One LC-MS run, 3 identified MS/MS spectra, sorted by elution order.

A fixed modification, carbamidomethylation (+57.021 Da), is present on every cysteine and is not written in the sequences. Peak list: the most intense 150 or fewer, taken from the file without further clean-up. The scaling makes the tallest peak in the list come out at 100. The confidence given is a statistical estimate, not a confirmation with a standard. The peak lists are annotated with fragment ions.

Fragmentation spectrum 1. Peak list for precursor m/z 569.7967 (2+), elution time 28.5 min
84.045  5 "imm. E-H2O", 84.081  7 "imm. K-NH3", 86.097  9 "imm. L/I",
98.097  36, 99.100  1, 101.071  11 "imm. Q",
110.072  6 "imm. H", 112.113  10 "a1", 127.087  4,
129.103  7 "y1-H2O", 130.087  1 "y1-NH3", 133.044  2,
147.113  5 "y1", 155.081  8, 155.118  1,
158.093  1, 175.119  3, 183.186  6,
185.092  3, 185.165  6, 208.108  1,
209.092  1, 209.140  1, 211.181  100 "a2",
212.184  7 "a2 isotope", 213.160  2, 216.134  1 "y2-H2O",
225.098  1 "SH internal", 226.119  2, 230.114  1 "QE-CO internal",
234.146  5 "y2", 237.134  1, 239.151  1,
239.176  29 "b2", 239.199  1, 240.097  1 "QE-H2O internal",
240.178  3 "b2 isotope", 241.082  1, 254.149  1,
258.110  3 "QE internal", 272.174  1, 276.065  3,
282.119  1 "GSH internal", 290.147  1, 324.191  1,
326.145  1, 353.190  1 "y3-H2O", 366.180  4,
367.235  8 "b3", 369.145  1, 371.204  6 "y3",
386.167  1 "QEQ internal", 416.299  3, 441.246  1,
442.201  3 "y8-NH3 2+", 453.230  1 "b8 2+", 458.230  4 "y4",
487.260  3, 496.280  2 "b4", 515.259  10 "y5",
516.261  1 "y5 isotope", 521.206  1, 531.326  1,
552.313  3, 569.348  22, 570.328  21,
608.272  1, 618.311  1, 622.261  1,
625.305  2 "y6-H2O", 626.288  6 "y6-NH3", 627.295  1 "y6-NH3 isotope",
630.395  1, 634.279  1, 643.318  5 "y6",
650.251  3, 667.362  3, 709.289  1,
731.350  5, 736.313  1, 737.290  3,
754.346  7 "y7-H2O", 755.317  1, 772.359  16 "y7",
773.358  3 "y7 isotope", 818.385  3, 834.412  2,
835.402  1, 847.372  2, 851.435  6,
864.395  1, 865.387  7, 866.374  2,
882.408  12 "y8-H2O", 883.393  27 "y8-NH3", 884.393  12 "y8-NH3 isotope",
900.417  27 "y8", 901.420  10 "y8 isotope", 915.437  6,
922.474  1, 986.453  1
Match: [+26.0157]-LVQEQGSHSK
Confidence: good, 85%
Other candidates: another sequence or form, speculative, 15%
Modified residues: an acetaldehyde adduct on the N-terminus
Observed mass: 1137.579 Da
Order not shown by the fragments: L1-V2

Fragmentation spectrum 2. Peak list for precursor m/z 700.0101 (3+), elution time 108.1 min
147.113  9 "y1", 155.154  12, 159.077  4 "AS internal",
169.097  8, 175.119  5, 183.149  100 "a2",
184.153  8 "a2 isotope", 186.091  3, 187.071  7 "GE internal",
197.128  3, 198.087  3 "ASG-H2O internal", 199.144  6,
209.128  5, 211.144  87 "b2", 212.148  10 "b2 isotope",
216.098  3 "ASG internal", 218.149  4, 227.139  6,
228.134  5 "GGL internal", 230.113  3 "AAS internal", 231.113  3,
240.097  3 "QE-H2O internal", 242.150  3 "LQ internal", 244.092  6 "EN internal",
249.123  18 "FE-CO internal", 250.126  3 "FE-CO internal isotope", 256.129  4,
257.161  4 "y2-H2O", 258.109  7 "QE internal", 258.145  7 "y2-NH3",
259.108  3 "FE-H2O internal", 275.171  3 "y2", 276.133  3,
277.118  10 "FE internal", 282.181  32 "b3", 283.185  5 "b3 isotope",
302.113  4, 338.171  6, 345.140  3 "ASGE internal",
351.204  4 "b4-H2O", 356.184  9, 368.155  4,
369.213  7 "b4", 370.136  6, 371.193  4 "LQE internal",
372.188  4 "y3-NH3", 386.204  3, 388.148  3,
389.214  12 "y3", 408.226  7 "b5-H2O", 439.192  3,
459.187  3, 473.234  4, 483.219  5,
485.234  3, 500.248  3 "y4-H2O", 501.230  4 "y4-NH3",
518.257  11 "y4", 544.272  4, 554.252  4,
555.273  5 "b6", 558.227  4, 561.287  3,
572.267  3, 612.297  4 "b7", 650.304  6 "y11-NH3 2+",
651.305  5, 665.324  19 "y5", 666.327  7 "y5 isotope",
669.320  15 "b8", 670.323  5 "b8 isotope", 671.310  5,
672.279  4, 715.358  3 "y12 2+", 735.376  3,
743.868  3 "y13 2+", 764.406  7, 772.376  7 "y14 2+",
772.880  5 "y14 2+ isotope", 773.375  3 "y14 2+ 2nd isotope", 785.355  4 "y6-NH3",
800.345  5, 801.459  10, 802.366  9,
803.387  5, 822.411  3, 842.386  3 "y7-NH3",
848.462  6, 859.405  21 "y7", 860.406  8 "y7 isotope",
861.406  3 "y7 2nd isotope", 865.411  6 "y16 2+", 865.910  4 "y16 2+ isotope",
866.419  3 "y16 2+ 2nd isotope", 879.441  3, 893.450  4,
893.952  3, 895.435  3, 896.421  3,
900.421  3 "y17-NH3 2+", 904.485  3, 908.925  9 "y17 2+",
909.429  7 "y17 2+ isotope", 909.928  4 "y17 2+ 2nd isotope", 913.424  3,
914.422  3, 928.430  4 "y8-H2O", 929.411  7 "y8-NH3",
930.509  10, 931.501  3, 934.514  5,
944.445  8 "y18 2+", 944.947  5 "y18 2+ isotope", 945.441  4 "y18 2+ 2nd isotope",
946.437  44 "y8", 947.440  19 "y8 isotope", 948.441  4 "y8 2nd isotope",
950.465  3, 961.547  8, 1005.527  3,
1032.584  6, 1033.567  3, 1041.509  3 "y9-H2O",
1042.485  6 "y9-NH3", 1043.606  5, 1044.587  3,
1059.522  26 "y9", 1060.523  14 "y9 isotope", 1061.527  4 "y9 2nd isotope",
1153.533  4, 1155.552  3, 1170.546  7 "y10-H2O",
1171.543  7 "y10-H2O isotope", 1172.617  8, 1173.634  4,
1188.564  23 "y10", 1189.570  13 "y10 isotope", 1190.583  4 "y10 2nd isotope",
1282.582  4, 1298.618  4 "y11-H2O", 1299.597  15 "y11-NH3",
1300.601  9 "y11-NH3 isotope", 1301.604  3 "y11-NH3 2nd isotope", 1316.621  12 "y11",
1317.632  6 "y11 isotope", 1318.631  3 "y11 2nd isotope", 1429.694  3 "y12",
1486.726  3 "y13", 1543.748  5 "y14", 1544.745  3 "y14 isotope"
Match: [+26.0157]-LAASGEGGLQELSGHFENQK
Confidence: good, 90%
Modified residues: an acetaldehyde adduct on the N-terminus
Observed mass: 2097.008 Da
Order not shown by the fragments: L1-A2, G5-E6, G14-H15

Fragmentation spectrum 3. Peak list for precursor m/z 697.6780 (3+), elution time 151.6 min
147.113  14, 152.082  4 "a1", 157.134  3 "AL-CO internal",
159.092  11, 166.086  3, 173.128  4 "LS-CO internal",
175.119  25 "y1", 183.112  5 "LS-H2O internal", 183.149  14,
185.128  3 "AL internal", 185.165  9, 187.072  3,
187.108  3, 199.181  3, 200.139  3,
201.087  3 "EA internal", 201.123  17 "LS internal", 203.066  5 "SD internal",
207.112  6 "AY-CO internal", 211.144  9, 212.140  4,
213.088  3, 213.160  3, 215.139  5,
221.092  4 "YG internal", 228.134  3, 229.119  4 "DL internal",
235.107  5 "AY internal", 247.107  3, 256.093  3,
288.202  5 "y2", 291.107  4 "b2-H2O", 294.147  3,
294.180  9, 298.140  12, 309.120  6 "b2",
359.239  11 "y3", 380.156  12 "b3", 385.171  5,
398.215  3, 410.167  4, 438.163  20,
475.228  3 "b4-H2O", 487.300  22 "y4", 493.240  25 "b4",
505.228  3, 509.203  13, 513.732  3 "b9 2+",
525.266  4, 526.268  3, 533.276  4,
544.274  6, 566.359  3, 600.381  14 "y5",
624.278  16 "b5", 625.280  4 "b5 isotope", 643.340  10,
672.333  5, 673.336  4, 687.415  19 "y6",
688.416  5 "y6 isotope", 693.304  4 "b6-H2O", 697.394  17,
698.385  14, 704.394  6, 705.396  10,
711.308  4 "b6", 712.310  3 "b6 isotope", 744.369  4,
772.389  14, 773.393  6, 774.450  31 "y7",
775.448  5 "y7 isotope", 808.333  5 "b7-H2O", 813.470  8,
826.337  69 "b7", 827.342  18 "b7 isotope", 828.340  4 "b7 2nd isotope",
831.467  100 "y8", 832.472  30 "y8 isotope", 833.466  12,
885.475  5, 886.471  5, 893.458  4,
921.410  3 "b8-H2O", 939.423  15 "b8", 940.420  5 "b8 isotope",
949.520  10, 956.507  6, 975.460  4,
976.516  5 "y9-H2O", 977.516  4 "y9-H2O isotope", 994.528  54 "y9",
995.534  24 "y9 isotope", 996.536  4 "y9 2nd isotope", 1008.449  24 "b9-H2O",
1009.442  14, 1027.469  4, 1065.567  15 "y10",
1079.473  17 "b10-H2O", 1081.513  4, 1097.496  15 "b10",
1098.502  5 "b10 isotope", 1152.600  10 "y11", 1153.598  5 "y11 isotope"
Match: [+42.0106]-HEALMSDLSAYGSSIQALR
Confidence: good, 85%
Other candidates: another sequence or form, speculative, 15%
Modified residues: acetylation on the N-terminus
Observed mass: 2090.012 Da
Order not shown by the fragments: H1-E2

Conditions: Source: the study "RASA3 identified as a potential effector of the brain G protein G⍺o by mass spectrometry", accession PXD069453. This one is from Mus musculus. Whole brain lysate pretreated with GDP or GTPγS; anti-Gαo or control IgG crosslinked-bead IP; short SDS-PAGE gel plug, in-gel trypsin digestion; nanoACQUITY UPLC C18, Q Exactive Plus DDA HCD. Experimental condition: material: whole brain lysate immunoprecipitate; treatment: control IgG IP; extract: gel plug in-gel tryptic digest. Enzyme: trypsin. Note that the instrument was Q Exactive Plus.